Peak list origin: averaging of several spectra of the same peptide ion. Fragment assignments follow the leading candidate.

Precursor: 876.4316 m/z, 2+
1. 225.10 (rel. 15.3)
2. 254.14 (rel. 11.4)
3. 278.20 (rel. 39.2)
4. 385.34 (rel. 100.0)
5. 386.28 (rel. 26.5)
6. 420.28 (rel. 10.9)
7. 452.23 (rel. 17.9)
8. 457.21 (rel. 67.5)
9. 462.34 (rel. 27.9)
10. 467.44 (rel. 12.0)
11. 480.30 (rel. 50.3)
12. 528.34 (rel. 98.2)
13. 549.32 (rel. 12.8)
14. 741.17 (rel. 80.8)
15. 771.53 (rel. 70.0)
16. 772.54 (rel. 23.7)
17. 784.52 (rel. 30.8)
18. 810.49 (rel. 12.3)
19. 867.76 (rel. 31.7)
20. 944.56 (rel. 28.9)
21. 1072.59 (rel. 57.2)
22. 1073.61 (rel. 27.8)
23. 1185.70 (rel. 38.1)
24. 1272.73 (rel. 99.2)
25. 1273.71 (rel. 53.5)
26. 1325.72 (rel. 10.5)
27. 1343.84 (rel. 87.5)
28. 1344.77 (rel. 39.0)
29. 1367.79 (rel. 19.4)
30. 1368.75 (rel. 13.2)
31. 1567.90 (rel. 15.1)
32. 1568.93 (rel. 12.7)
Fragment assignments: 254.14 b3-H2O or y2-H2O | 385.34 y3 | 386.28 y3 isotope | 452.23 a5 | 462.34 b5-H2O | 480.30 b5 | 549.32 b6-H2O | 741.17 y14++ or b15++ | 771.53 y7 | 772.54 y7 isotope | 784.52 y15++ | 867.76 prec-H2O++ | 1072.59 y10 | 1073.61 y10 isotope | 1185.70 y11 | 1272.73 y12 | 1273.71 y12 isotope | 1325.72 y13-H2O | 1343.84 y13 | 1344.77 y13 isotope | 1367.79 b14 | 1368.75 b14 isotope | 1567.90 y15 | 1568.93 y15 isotope
Peptide call: SPSHASLEGDGTLDLPR (0.99)
Modifications: none
Elemental formula: C73H118N22O28
Calculated mass: 1750.8486 Da
Intensity explained: 77%
Backbone bonds with an ion: 7 of 16
Residues whose order the peaks leave open: S1-P2, S3-H4, E8-D10, G11-D14, L15-R17

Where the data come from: Material from Zea mays was analysed. Fragmented using HCD. MS2 resolution: low (0.5 m/z tolerance).